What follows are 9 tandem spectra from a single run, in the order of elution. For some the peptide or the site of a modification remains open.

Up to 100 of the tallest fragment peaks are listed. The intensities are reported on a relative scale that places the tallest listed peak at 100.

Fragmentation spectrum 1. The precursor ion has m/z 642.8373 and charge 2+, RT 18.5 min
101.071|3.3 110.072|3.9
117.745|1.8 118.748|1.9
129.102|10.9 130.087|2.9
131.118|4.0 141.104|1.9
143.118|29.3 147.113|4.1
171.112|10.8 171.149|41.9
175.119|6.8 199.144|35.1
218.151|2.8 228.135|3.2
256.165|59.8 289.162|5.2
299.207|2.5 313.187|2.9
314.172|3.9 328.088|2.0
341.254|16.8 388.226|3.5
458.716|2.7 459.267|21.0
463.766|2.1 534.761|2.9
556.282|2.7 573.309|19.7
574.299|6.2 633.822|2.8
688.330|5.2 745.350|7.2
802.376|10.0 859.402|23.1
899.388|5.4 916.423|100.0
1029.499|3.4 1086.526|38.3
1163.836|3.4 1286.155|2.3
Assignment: VVGIGGGGN[Deamidated]NAVNR
Confidence: 0.85
Next best: VVGIGGGGNN[Deamidated]AVNR, probability 0.10
Fragment matches for the first candidate: [(175.12, "y1"), (289.16, "y2"), (388.23, "y3"), (459.27, "y4"), (573.31, "y5"), (688.33, "y6"), (745.35, "y7"), (802.38, "y8"), (859.40, "y9"), (916.42, "y10"), (458.72, "y10++"), (1029.50, "y11"), (1086.53, "y12"), (199.14, "b2"), (256.17, "b3"), (556.28, "y5-NH3"), (899.39, "y10-NH3"), (171.15, "a2"), (143.12, "internal GI-CO"), (171.11, "internal GI"), (228.14, "internal GIG")]

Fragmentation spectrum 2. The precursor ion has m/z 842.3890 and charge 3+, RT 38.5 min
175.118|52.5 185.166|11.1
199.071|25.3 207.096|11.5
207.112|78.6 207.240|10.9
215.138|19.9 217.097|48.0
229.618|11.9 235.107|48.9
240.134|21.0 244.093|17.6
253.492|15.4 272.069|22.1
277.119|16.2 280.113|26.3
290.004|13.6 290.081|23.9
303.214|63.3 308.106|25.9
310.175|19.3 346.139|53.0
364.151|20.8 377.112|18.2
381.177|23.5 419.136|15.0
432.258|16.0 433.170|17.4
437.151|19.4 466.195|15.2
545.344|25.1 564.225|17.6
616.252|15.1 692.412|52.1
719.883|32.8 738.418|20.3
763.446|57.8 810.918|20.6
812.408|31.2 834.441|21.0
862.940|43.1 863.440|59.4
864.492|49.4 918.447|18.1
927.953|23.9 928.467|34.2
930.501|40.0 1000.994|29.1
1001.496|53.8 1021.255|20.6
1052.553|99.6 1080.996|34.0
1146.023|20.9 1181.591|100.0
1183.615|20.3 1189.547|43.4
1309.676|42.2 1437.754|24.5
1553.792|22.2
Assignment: FSEC[Carbamidomethyl]FETADQKEGMTAFLEKR picked at isotope +1
Confidence: 0.99
Next best: none in contention
Fragment matches: [(175.12, "y1"), (303.21, "y2"), (432.26, "y3"), (545.34, "y4"), (692.41, "y5"), (763.45, "y6"), (864.49, "y7"), (1052.55, "y9"), (1181.59, "y10"), (1309.68, "y11"), (1437.75, "y12"), (812.41, "y14++"), (862.94, "y15++"), (1000.99, "y17++"), (1081.00, "y18++"), (235.11, "b2"), (364.15, "b3"), (918.45, "y16-H2O++"), (217.10, "b2-H2O"), (346.14, "b3-H2O"), (207.11, "a2"), (244.09, "internal DQ"), (272.07, "internal EC[Carbamidomethyl]-H2O"), (277.12, "internal FE"), (280.11, "internal C[Carbamidomethyl]F-CO"), (290.08, "internal EC[Carbamidomethyl]"), (308.11, "internal C[Carbamidomethyl]F"), (377.11, "internal SEC[Carbamidomethyl]"), (419.14, "internal EC[Carbamidomethyl]F-H2O"), (437.15, "internal EC[Carbamidomethyl]F"), (863.44, "y15++ isotope"), (1001.50, "y17++ isotope")]

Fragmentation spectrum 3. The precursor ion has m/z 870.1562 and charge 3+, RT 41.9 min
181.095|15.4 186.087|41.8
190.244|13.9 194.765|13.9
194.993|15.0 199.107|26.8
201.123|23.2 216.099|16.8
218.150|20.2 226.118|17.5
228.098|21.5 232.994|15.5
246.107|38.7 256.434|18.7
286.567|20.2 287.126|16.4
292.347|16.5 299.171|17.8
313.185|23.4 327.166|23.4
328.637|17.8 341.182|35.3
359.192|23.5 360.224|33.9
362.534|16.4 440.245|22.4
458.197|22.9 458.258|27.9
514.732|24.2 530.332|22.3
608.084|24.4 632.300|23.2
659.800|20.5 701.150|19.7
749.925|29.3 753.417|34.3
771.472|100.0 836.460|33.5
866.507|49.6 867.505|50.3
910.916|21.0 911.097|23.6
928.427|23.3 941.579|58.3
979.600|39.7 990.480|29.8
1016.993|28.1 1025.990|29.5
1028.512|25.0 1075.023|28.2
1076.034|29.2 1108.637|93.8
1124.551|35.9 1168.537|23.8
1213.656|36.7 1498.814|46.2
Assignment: GQLKPGATIIEPTSGNTGIGLAAVAAAK picked at isotope +2
Confidence: 0.90
Next best: none in contention
Fragment matches: [(218.15, "y2"), (360.22, "y4"), (530.33, "y6"), (771.47, "y9"), (941.58, "y11"), (1498.81, "y17"), (749.93, "y17++"), (186.09, "b2"), (299.17, "b3"), (753.42, "b8"), (866.51, "b9"), (979.60, "b10"), (1108.64, "b11"), (201.12, "y2-NH3"), (226.12, "internal PGA"), (228.10, "internal TSG-H2O"), (246.11, "internal TSG"), (313.19, "internal GLAA"), (327.17, "internal PGAT"), (867.51, "b9 isotope")]

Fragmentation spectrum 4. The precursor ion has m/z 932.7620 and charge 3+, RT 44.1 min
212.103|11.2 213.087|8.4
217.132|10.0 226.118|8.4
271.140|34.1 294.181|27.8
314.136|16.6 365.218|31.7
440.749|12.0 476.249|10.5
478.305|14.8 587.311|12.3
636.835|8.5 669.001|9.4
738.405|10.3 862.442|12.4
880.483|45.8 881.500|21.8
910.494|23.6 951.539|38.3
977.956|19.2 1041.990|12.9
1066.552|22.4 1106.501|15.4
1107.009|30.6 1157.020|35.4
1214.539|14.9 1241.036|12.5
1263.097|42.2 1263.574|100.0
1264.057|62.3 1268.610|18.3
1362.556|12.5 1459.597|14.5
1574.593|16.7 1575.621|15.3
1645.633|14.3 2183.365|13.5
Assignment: GVNPDTEEDDERVASDDAPFSALAFK picked at isotope +1
Confidence: 0.99
Next best: none in contention
Fragment matches: [(294.18, "y2"), (365.22, "y3"), (478.31, "y4"), (880.48, "y8"), (440.75, "y8++"), (951.54, "y9"), (1066.55, "y10"), (1268.61, "y12"), (862.44, "y16++"), (1041.99, "y19++"), (1106.50, "y20++"), (1157.02, "y21++"), (1214.54, "y22++"), (271.14, "b3"), (314.14, "internal PDT"), (1107.01, "y20++ isotope")]

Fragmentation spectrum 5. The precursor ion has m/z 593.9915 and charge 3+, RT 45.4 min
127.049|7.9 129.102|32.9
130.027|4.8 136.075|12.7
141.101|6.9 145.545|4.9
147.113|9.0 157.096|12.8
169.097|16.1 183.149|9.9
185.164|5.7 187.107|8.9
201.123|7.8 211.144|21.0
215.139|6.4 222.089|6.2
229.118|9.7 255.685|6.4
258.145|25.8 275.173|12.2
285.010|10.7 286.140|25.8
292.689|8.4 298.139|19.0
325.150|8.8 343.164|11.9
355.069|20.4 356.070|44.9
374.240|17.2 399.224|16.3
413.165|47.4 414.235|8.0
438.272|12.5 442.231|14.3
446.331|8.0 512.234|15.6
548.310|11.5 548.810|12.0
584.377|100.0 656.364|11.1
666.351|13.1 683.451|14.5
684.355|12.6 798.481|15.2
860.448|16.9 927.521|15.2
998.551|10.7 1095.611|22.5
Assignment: GDLGVEIPAEDVPLVQK picked at isotope +1
Confidence: 0.99
Next best: none in contention
Fragment matches: [(147.11, "y1"), (275.17, "y2"), (374.24, "y3"), (584.38, "y5"), (292.69, "y5++"), (683.45, "y6"), (798.48, "y7"), (927.52, "y8"), (998.55, "y9"), (1095.61, "y10"), (548.31, "y10++"), (286.14, "b3"), (343.16, "b4"), (442.23, "b5"), (684.36, "b7"), (129.10, "y1-H2O"), (325.15, "b4-H2O"), (666.35, "b7-H2O"), (258.15, "a3"), (414.24, "a5"), (656.36, "a7"), (157.10, "internal GV"), (169.10, "internal PA"), (183.15, "internal IP-CO"), (201.12, "internal DL-CO"), (211.14, "internal IP"), (229.12, "internal DL"), (298.14, "internal PAE"), (399.22, "internal LGVE"), (413.17, "internal PAED"), (438.27, "internal PLVQ"), (512.23, "internal PAEDV"), (548.81, "y10++ isotope")]

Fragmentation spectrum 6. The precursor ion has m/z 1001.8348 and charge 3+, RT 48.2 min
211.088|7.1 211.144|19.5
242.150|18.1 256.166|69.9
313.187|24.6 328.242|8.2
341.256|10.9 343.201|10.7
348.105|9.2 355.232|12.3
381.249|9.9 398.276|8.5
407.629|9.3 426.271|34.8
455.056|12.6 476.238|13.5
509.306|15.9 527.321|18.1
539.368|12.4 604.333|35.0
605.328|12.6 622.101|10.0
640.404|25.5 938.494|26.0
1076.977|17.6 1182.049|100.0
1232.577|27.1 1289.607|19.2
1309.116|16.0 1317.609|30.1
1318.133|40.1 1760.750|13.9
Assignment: ALALGLTPIVC[Carbamidomethyl]C[Carbamidomethyl]GETLEEREADKAEEK picked at isotope +1
Confidence: 0.90
Next best: none in contention
Fragment matches: [(476.24, "y4"), (604.33, "y5"), (1076.98, "y18++"), (1182.05, "y20++"), (1232.58, "y21++"), (1317.61, "y23++"), (256.17, "b3"), (426.27, "b5"), (640.40, "b7"), (1309.12, "y23-NH3++"), (398.28, "a5"), (211.14, "internal PI"), (242.15, "internal ALG"), (355.23, "internal LALG")]

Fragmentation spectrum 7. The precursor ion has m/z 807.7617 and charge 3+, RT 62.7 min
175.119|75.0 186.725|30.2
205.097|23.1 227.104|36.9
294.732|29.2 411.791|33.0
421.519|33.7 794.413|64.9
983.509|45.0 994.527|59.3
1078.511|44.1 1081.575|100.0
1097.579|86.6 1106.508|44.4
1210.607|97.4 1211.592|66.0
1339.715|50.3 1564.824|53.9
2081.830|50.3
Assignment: GINKEELIEAIESSIEQAYRK picked at isotope +1
Confidence: 0.90
Next best: none in contention
Fragment matches: [(794.41, "y6"), (994.53, "y8"), (1081.58, "y9"), (1210.61, "y10"), (1097.58, "b10"), (1339.72, "b12")]

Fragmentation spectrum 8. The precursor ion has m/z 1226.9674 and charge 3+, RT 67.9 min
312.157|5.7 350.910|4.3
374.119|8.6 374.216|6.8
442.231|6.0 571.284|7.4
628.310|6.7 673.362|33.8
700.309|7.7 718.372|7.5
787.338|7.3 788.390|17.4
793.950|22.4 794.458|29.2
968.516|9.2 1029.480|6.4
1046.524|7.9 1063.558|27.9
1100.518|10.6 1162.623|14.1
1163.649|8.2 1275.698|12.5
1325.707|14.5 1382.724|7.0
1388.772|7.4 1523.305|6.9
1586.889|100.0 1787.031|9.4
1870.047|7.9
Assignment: INVDEESELAQQFQIM[Oxidation]SIPTLLVFKDGEIAQR picked at isotope +1
Confidence: 0.75
Next best: none in contention
Fragment matches: [(374.22, "y3"), (673.36, "y6"), (788.39, "y7"), (1063.56, "y9"), (1162.62, "y10"), (1275.70, "y11"), (1388.77, "y12"), (1586.89, "y14"), (793.95, "y14++"), (1787.03, "y16"), (442.23, "b4"), (700.31, "b6"), (787.34, "b7"), (1029.48, "b9"), (1100.52, "b10"), (1046.52, "y9-NH3"), (1870.05, "y17-CH4SO"), (374.12, "internal DEE"), (794.46, "y14++ isotope")]

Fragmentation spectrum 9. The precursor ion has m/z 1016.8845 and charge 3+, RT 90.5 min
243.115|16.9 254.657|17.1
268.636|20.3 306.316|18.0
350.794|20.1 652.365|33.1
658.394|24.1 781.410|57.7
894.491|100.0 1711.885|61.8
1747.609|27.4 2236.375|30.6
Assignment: DLC[Carbamidomethyl]QIAEELLALINDKGLAAILDSGYVK picked at isotope +3
Confidence: 0.60
Next best: none in contention
Fragment matches: [(781.41, "y7"), (894.49, "y8"), (1711.89, "b15"), (268.64, "y5-NH3++")]

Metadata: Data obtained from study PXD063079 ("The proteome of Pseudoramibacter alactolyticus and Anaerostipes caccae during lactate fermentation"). Organisms in this study: Anaerostipes caccae and Pseudoramibacter alactolyticus. Proteomics of the chain-elongating bacteria Pseudoramibacter alactolyticus and Anaerostipes caccae grown on lactate with added acetate. For P. alactolyticus, the effect of leaving out acetate on the soluble proteome was also tested by comparing cultures grown on lactate with and without acetate. Experimental condition: material: cells; time: mid-exponential phase. Enzyme: trypsin. How were the spectra acquired? On Q Exactive, using HCD.